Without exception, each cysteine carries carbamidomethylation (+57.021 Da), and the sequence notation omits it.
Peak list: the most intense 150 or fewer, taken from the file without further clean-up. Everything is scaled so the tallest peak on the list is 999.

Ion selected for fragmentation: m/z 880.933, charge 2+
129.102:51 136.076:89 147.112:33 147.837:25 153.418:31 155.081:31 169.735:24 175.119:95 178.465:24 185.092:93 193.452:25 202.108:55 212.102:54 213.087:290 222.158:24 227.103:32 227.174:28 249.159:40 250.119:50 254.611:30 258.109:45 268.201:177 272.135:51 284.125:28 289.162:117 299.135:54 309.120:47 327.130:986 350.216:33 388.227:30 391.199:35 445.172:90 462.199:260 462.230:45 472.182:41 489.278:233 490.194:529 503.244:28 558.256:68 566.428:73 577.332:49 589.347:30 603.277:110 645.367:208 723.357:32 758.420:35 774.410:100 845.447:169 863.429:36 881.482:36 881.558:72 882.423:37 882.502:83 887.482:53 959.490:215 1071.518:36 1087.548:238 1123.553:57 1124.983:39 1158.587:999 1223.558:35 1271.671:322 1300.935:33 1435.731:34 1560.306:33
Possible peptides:
1) (+26.02)-DANYIAQNAEGVTVNR: 85%
2) something unlisted: 15%
PTMs: an acetaldehyde adduct on the N-terminus
Explained intensity: 75%
Backbone bonds with an ion: 13 of 15
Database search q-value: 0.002
Precursor neutral mass: 1759.851 Da
Order not shown by the fragments: D1-A2, G11-V12
Explained peaks:
m/z 175.119: y1 +R
m/z 289.162: y2 +N
m/z 388.227: y3 +V
m/z 489.278: y4 +T
m/z 645.367: y6 +GV
m/z 774.410: y7 +E
m/z 845.447: y8 +A
m/z 959.490: y9 +N
m/z 1087.548: y10 +Q
m/z 1158.587: y11 +A
m/z 1271.671: y12 +I
m/z 213.087: b2 +(+26.02)-DA
m/z 327.130: b3 +N
m/z 490.194: b4 +Y
m/z 603.277: b5 +I
m/z 272.135: y2-NH3
m/z 309.120: b3-H2O
m/z 472.182: b4-H2O
m/z 185.092: a2
m/z 299.135: a3
m/z 462.199: a4
m/z 258.109: AEG internal
m/z 391.199: NYI internal
m/z 136.076: Y immonium

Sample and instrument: Proteins were subjected to digestion with trypsin. The instrument in this experiment was Q Exactive. Fragments with a clear isotope pattern were recalculated as singly charged ions.